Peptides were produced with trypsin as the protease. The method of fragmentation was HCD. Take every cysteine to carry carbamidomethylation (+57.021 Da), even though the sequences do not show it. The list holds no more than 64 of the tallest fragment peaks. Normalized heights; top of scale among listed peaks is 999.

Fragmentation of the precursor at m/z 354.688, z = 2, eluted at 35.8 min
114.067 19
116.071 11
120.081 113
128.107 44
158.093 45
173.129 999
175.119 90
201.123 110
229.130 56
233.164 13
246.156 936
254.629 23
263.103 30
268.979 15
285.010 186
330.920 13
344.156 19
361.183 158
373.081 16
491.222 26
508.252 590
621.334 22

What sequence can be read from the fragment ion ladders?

At charge 2+, a precursor m/z of 354.688 gives a neutral mass of 707.361 Da.

With water plus a proton (19.018) as the starting point, the y ladder from the C-terminus reads:
y1 175.119: +156.101 = R
y2 246.156: +71.037 = A
y3 361.183: +115.027 = D
y4 508.252: +147.069 = F
y5 621.334: +113.082 = L/I
Spacing between the final y ion and MH+: 87.03 = S

The spectrum matches SLFDAR, whose calculated mass is 707.360 Da. Caveat: nothing in these steps tells L from I.

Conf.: very strong
Annotated peaks: immonium F 120.081; y1-NH3 158.093; a2 173.129; y1 175.119; b2 201.123; y2-NH3 229.130; y2 246.156; y4++ 254.629; FD internal 263.103; y3-NH3 344.156; y3 361.183; y4-NH3 491.222; y4 508.252; y5 621.334